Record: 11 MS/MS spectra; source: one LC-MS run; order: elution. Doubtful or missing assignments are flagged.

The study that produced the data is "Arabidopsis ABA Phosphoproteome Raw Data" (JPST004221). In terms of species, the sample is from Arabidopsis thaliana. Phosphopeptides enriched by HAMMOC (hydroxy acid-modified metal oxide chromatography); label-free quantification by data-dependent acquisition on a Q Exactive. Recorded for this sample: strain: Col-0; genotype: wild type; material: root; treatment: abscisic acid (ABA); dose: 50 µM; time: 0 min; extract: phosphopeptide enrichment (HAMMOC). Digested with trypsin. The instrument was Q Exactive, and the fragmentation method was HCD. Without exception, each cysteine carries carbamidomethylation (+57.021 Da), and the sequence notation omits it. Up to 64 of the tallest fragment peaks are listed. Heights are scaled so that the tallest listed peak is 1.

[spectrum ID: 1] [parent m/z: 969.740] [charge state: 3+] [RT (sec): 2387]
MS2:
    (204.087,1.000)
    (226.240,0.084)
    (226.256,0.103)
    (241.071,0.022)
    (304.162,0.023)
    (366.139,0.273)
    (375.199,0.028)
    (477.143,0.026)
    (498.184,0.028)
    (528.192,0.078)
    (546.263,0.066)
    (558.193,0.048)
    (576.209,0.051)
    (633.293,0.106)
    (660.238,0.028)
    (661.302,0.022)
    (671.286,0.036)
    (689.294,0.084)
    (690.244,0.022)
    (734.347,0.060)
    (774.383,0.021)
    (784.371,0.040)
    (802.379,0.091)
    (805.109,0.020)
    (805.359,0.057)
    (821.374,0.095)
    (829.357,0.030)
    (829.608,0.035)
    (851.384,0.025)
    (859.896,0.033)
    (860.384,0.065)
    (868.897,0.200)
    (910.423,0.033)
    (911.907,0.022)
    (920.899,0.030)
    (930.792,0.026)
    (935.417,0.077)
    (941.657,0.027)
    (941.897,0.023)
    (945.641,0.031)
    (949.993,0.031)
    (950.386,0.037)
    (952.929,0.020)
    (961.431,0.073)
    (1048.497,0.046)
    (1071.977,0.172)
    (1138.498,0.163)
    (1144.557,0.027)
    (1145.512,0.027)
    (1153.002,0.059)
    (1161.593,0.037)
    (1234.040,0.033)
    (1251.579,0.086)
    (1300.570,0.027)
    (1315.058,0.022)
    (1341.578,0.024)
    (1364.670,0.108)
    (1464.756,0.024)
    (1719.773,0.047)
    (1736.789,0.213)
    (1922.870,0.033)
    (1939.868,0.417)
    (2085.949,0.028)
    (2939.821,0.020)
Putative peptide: none found

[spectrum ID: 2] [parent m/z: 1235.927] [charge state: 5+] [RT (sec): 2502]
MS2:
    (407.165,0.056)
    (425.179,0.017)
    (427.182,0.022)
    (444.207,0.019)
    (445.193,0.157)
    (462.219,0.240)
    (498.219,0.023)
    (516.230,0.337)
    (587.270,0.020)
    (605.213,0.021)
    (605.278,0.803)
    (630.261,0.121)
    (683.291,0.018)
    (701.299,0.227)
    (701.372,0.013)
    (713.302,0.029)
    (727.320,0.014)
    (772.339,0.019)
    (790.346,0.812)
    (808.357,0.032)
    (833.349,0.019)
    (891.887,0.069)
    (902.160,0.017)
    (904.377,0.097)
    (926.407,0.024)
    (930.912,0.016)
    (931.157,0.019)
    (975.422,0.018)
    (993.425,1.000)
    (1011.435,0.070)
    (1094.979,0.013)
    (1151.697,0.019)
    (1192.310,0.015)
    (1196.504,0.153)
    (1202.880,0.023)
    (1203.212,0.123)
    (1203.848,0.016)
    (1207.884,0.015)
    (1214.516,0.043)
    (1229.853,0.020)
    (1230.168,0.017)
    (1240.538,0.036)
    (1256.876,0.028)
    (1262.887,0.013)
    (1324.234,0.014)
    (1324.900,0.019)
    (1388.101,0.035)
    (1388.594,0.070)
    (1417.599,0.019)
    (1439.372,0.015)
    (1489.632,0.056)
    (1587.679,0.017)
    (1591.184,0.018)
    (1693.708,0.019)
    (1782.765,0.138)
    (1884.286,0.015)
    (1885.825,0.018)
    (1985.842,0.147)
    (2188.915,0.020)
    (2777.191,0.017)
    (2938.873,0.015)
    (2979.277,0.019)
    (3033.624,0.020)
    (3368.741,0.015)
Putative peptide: no peptide assigned

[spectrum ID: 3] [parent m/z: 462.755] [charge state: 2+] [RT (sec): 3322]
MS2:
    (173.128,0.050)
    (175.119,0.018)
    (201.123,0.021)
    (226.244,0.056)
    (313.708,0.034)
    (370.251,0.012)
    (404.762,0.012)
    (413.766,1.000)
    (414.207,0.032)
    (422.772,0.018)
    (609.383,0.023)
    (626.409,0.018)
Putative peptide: SLLS[+79.9663]LRR (prob. 60%); or SILS[+79.9663]LRR (prob. 10%); or something else (prob. 30%)
Mass alone cannot separate the I and L versions.
Peak annotations for the leading candidate: precursor-H3PO4^2 (413.766); a2 (173.128); y5-H3PO4^2 (313.708); b2 (201.123); y5-H3PO4 (626.409); y1 (175.119); y6-H3PO4^2 (370.251)

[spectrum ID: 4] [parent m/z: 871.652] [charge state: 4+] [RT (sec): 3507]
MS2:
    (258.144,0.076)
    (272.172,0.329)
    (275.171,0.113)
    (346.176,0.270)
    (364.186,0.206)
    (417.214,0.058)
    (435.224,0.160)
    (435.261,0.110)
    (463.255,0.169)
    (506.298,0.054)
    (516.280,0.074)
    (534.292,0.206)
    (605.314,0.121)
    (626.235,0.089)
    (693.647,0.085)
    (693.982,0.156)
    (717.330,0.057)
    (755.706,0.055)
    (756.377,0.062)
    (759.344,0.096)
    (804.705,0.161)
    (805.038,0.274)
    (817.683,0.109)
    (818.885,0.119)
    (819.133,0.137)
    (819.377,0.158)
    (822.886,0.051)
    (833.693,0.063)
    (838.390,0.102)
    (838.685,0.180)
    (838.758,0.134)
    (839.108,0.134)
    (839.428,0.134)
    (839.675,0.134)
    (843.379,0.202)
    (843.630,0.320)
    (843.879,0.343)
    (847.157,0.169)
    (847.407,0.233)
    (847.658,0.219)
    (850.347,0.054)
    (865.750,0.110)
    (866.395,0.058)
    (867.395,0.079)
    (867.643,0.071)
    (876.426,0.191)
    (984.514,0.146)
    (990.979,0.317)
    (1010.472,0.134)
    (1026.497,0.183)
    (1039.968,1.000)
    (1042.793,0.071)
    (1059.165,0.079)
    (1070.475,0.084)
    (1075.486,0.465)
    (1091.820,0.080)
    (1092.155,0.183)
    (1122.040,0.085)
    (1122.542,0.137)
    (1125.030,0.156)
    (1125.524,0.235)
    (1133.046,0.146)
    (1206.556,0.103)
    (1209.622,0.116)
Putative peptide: LPFGGSMS[+79.9663]PHQPQQHQYHHPQPQQQIDQK (prob. 70%); or LPFGGS[+79.9663]MSPHQPQQHQYHHPQPQQQIDQK (prob. 20%)
Same sequence; the site is what is uncertain.
Peak annotations for the leading candidate: y28^4 13C2 (843.879); y28^4 13C (843.630); precursor-H3PO4^4 13C (847.407); precursor-H3PO4^4 13C2 (847.658); y28^4 (843.379); y21^3 (876.426); y27^3 13C (1092.155); precursor-H3PO4^4 (847.157); y7-H2O^2 (435.224); y8 (984.514); y18^2 (1133.046); y10^2 (605.314); y10 (1209.622); y2 (275.171); b8-H3PO4 (759.344); b27^3 (1070.475); y27^3 (1091.820); precursor-NH3^4 (867.395); y2-NH3 (258.144); precursor-NH3^4 13C (867.643); y26^3 (1042.793); y18^3 (755.706)

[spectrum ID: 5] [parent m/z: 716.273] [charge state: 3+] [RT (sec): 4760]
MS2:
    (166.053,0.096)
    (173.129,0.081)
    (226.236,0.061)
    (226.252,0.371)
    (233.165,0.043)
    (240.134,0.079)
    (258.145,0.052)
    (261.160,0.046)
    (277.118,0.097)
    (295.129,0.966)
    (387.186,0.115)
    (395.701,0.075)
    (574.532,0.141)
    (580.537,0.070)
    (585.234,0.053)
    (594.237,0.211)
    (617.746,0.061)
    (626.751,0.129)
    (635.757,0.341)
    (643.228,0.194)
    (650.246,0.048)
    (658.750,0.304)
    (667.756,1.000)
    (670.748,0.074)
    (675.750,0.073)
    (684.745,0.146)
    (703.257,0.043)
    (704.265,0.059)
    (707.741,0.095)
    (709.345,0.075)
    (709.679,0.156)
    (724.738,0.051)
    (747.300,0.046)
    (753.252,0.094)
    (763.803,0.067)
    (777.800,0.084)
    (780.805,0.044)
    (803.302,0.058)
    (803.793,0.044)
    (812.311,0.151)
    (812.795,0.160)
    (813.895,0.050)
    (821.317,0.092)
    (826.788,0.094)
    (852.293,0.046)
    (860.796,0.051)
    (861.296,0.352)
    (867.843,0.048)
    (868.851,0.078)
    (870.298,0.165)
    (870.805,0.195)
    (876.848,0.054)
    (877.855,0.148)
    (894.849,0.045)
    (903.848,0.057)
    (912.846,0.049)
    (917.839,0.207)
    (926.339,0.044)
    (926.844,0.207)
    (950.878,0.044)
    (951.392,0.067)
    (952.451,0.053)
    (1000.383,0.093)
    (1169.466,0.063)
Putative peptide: no confident match

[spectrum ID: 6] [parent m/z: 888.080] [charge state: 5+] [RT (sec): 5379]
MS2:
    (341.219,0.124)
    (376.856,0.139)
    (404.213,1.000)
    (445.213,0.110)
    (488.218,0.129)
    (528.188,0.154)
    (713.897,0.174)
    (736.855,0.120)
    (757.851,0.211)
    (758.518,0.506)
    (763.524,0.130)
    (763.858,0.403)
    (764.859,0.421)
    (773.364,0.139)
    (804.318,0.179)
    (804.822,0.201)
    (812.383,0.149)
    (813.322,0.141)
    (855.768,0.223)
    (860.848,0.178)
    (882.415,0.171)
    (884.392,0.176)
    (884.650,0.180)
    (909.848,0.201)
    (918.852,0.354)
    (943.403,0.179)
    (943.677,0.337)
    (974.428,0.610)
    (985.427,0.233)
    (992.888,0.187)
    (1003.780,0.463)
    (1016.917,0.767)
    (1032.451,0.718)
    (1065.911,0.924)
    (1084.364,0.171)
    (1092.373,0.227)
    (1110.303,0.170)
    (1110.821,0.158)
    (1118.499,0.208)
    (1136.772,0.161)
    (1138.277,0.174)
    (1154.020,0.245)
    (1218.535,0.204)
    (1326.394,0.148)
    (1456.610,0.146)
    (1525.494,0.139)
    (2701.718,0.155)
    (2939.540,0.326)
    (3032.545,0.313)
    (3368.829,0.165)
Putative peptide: no peptide assigned

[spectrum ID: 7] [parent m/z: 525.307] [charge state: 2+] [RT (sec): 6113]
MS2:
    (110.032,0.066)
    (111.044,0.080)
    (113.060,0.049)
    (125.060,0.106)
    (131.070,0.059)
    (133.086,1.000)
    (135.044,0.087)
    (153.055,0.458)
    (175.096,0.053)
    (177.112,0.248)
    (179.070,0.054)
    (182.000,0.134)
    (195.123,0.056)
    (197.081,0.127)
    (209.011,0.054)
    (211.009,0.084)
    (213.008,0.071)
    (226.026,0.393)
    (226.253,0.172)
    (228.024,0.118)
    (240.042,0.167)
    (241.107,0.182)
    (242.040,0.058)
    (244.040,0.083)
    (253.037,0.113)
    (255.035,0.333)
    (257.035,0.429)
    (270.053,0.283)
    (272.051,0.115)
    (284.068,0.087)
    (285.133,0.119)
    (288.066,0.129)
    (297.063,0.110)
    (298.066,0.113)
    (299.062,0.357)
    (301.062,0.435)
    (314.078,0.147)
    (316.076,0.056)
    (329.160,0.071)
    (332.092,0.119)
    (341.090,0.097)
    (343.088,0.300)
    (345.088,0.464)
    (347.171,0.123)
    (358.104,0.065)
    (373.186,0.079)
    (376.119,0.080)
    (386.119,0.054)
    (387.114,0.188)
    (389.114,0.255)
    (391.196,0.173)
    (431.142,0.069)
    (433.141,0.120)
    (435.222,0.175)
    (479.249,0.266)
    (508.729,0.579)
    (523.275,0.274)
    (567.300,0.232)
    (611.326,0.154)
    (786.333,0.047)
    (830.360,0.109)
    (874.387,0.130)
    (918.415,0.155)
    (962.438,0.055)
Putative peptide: no peptide assigned

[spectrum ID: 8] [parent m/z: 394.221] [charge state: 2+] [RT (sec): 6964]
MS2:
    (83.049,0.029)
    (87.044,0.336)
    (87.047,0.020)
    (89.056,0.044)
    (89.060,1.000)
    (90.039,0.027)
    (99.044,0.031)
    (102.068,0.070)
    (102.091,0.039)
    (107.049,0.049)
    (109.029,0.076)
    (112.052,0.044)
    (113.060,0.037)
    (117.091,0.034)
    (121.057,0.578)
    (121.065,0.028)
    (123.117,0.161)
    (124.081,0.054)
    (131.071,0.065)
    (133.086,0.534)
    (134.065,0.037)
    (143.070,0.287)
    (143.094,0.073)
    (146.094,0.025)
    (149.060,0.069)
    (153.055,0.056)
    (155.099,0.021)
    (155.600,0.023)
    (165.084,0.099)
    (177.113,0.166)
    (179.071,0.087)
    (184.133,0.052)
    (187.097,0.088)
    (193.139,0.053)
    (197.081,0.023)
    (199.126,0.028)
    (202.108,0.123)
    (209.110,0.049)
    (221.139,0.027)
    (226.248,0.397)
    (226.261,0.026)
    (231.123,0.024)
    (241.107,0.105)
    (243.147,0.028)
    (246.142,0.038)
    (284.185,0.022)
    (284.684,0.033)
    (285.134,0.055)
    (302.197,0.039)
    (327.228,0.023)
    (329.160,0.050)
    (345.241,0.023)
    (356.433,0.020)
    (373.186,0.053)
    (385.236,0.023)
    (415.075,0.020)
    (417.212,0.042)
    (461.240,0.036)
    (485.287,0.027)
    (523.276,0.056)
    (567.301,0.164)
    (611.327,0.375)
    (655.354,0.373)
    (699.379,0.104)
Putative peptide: unidentified

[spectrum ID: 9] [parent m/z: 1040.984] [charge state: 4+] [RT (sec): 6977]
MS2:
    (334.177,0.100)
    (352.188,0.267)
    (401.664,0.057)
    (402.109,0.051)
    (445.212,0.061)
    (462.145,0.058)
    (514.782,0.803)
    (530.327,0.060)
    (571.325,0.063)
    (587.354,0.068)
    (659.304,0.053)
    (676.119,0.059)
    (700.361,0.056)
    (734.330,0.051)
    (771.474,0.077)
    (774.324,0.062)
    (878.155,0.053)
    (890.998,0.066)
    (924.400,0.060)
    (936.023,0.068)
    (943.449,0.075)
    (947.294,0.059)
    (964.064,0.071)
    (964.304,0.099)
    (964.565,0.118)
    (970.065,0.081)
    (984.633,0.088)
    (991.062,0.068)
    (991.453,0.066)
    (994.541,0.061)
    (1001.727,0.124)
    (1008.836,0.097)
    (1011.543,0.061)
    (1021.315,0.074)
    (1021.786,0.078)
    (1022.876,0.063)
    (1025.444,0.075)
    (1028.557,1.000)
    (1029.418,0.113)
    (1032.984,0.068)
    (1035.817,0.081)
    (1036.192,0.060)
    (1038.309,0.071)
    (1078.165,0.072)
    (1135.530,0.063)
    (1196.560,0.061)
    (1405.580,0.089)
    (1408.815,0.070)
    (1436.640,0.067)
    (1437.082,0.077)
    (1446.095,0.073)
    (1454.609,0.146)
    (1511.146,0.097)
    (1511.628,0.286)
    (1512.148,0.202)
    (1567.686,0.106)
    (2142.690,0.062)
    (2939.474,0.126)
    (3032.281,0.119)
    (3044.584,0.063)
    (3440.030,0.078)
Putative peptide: DATGSLNDFNGGDAM[+15.9949]NSDELLIHECDVLIPCALGGVLNK (prob. 60%); or something else (prob. 40%)
Peak annotations: y10 (1028.557); y10^2 (514.782); y8 (771.474); y6 (587.354); y11^2 (571.325); b8 (774.324); y10-NH3 (1011.543); y5 (530.327); b7 (659.304)

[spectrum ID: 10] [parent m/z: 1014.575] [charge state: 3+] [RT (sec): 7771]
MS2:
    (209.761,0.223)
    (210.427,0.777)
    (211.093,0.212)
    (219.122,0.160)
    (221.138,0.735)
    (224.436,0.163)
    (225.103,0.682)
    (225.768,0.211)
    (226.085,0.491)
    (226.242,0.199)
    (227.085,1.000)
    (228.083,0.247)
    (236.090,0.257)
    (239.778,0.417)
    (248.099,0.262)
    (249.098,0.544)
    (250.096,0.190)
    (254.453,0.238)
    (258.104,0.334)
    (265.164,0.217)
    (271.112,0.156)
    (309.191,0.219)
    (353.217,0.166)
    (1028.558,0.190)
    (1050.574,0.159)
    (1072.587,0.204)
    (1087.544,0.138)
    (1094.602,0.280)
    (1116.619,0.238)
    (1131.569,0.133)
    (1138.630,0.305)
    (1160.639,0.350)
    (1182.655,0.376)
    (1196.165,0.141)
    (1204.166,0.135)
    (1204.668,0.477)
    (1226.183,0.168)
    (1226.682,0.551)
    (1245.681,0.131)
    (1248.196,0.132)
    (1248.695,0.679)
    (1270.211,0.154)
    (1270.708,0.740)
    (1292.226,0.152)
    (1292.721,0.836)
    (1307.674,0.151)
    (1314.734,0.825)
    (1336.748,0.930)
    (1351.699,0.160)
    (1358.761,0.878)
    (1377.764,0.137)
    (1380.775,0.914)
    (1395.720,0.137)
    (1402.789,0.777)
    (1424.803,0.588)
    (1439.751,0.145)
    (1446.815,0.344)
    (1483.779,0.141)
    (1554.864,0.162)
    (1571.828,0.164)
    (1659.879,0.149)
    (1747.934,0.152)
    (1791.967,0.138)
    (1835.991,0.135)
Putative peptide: unidentified

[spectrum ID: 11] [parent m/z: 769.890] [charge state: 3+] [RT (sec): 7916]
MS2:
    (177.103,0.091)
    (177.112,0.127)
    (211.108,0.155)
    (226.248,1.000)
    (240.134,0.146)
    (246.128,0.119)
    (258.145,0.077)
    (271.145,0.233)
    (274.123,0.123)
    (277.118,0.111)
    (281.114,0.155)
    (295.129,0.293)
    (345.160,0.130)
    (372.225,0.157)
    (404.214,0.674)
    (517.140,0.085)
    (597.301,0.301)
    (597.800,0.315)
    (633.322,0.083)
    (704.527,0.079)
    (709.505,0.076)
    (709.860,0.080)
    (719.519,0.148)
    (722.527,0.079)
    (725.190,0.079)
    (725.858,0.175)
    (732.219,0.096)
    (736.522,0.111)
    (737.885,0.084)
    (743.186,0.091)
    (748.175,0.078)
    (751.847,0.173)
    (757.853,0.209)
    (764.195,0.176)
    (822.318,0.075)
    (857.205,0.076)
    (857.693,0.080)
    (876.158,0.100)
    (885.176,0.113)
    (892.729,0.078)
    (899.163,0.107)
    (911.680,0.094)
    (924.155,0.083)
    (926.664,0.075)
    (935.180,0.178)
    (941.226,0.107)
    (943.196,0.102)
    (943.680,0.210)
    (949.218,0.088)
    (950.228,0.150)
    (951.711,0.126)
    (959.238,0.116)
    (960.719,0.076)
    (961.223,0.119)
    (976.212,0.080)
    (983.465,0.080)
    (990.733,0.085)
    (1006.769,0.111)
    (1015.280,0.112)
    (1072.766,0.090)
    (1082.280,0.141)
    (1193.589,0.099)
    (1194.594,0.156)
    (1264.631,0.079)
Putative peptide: no confident match